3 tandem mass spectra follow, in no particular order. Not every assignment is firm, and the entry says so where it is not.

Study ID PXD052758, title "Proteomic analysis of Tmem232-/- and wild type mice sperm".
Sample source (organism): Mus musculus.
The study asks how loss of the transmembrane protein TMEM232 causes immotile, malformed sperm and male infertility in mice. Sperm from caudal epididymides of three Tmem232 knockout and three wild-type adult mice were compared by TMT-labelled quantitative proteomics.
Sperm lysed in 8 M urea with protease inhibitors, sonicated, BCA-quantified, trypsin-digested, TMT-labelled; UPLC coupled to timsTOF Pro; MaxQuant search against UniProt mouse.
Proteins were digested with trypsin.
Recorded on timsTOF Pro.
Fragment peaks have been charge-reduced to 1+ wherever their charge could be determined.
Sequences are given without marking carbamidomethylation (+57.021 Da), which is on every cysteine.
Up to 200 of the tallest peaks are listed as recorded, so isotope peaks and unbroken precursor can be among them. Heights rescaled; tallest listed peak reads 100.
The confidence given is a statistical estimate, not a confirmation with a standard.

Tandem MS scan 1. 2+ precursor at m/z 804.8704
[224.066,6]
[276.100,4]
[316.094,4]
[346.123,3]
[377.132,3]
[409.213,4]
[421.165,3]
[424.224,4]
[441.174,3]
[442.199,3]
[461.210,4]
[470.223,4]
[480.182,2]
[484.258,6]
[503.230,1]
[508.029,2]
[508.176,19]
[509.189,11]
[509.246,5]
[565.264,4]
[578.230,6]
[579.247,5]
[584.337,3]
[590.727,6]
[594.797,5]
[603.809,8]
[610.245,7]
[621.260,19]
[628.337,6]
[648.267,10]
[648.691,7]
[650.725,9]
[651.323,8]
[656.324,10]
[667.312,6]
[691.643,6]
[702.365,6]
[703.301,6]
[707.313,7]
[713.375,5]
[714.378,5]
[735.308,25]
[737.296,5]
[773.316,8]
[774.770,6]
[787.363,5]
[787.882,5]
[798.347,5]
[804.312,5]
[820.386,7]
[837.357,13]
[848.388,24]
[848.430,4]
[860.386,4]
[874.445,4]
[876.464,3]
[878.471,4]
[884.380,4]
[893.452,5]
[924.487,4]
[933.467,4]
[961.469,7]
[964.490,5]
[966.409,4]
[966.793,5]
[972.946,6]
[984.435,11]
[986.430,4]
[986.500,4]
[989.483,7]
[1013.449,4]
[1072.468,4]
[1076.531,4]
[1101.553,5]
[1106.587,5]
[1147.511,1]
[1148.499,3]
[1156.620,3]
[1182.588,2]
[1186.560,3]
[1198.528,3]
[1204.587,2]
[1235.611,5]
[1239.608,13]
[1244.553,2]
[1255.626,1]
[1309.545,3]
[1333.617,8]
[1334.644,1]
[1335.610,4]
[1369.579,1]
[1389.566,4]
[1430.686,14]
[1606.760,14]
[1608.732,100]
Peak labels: y(2) = 276.100, y(5) = 648.267, y(9) = 1101.553, b(5) = 508.176, b(6) = 621.260, b(7) = 735.308, b(8) = 848.388, b(9) = 961.469, b(11) = 1204.587, b(12) = 1333.617, b(12) 2+ = 667.312, b(13) = 1430.686, a(5) = 480.182, a(8) = 820.386, prec = 1608.732, int. KDEP = 470.223
Candidates, best first:
  (pyro)-EDGSHINIIKDEPC, tentative
Precursor neutral mass: 1607.726 Da

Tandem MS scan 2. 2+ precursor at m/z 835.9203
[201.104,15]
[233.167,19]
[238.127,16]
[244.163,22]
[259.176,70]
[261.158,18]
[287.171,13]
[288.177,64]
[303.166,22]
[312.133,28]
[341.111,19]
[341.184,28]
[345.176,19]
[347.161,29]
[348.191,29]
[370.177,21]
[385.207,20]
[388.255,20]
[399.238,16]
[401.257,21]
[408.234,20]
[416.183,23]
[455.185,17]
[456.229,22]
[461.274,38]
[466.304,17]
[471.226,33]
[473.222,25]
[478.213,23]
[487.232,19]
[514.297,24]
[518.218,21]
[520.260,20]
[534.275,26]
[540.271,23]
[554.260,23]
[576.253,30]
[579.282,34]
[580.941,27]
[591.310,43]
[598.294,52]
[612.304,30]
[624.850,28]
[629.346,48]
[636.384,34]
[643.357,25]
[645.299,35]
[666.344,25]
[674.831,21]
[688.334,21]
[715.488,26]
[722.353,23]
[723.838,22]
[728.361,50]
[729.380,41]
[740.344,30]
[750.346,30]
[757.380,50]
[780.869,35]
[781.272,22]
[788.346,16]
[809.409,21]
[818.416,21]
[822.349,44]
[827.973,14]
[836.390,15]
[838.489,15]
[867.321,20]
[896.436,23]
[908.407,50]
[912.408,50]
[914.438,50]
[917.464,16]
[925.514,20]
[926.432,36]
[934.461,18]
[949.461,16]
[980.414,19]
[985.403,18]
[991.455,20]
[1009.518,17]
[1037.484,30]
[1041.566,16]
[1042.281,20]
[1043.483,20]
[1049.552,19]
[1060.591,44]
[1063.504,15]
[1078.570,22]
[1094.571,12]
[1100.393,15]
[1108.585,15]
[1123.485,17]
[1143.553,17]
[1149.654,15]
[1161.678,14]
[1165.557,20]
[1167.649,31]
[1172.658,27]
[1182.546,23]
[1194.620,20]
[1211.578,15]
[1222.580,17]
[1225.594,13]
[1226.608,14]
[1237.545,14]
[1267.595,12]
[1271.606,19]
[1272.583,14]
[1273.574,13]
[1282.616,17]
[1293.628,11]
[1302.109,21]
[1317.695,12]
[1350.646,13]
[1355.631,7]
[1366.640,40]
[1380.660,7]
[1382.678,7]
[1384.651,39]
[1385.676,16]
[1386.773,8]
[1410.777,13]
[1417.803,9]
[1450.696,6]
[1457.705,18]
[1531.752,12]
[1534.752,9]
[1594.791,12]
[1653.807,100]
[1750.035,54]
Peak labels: y(6) = 591.310, y(7) = 728.361, y(8) = 914.438, y(9) = 1043.483, y(12) = 1384.651, b(2) = 287.171, b(4) = 514.297, b(6) = 757.380, b(11) = 1380.660, y(8)-H2O = 896.436, y(12)-H2O = 1366.640, b(7)-NH3 = 926.432, a(2) = 259.176
Candidates, best first:
  (+26)-IFINNEWHNSVSGK, speculative
Precursor neutral mass: 1669.826 Da

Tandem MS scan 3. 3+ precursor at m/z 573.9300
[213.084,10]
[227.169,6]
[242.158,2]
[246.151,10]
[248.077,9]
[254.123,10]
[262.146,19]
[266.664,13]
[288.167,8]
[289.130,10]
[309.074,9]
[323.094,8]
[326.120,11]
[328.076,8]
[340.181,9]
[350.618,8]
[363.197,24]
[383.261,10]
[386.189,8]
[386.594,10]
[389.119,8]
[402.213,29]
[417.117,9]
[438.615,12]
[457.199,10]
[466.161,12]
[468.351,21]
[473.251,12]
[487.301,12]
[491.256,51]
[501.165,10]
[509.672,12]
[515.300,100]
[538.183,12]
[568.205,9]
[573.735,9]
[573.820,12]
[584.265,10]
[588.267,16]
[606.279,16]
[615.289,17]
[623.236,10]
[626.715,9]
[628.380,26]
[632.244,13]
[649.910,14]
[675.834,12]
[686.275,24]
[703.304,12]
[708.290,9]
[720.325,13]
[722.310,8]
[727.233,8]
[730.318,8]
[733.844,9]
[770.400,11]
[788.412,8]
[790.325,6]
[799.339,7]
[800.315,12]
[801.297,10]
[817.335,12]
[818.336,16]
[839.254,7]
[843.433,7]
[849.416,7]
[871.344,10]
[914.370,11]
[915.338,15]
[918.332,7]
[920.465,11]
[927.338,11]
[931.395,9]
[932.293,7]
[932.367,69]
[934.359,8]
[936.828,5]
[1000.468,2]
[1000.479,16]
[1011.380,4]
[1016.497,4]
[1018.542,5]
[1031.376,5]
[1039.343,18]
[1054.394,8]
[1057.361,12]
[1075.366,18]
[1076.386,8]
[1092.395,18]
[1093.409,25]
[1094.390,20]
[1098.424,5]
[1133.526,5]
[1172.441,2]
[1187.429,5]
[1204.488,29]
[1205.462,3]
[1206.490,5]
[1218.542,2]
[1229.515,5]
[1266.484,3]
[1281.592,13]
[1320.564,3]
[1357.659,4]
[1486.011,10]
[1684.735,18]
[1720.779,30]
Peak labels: y(2) = 262.146, y(3) = 363.197, y(4) = 491.256, y(5) = 606.279, y(6) = 720.325, y(7) = 817.335, y(8) = 932.367, y(9) = 1092.395, y(10) = 1205.462, b(2) = 289.130, b(3) = 402.213, b(4) = 515.300, b(5) = 628.380, b(6) = 788.412, b(8) = 1000.468, b(10) = 1229.515, y(4)-H2O = 473.251, y(5)-H2O = 588.267, y(6)-NH3 = 703.304, y(7)-H2O = 799.339, y(7)-NH3 = 800.315, y(8)-H2O = 914.370, y(8)-NH3 = 915.338, y(9)-NH3 = 1075.366, y(9)-NH3 2+ = 538.183, b(6)-H2O = 770.400, b(6)-NH3 2+ = 386.189, a(4) = 487.301, int. KILI = 468.351
Candidates, best first:
  CKILICDN(-nh3)NDQTSR, tentative
  CKILICDNN(-nh3)DQTSR, speculative
Same sequence; the site is what is uncertain.
Precursor neutral mass: 1718.768 Da